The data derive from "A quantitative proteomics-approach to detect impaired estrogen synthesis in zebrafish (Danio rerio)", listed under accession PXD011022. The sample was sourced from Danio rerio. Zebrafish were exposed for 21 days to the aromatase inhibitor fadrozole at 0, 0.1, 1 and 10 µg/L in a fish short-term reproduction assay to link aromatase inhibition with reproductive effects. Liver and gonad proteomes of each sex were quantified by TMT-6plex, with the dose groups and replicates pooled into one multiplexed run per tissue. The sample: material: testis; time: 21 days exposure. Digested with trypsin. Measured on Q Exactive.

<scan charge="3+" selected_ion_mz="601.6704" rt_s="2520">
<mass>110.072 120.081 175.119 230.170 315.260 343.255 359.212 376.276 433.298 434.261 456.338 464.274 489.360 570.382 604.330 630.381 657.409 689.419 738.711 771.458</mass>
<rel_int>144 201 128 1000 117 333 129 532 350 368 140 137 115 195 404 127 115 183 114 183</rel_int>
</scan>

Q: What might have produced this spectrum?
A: [+229.1629]-LINSNFPADPEK[+229.1629] 99%

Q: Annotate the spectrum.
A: 376.276 y1 | 343.255 b1 | 456.338 b2 | 570.382 b3 | 657.409 b4 | 771.458 b5 | 315.260 a1 | 120.081 imm F | 230.170 tag ion

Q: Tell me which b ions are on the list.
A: b1, b2, b3, b4 and b5.

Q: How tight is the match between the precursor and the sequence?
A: By calculation the m/z is 601.6733, which means an error of -4.8 ppm.

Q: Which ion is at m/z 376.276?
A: Assignment for m/z 376.276: y1, i.e. the last residue (K), charge 1+.